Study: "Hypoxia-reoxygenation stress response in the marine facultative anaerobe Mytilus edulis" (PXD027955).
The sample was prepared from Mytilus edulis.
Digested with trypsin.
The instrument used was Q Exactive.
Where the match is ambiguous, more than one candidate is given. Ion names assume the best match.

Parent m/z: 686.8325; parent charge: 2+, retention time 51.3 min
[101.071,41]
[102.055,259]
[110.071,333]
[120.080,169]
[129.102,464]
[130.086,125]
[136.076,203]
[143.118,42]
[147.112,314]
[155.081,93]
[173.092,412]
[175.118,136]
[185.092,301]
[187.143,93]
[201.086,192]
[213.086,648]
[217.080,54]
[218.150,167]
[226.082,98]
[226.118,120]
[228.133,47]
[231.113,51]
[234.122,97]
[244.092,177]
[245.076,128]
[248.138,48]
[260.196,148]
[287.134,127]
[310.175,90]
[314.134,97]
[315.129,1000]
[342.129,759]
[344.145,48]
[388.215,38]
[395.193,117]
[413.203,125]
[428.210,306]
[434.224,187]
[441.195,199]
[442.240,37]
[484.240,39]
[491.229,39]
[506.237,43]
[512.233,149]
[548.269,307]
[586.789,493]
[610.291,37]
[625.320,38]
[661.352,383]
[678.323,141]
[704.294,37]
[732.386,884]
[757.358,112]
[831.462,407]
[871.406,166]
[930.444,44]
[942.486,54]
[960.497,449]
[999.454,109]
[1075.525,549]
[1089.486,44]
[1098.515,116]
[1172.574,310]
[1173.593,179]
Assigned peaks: y1 +K 147.112, y2 +A 218.150, y4 +SE 434.224, y5 +N 548.269, y6 +L 661.352, y7 +A 732.386, y8 +V 831.462, y9 +E 960.497, y10 +D 1075.525, y11 +P 1172.574, y11(2+) 586.789, b2 +AE 201.086, y1-H2O 129.102, y1-NH3 130.086, y9-H2O 942.486, a2 173.092, prec-NH3(2+) 678.323, internal PD-CO 185.092, internal PD 213.086, internal SE 217.080, internal LN 228.133, internal DE 245.076, internal EPD 342.129, internal DEV 344.145, internal PDEV 441.195, internal PDEVA 512.233, internal PDEVAL 625.320, imm(E) 102.055
Suggested sequence: AEPDEVALNSEAK
Match probability: 0.99
Modifications: none; Molecular formula: C57H93N15O24; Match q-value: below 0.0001; Residues the ladder does not order: A1-E2, S10-E11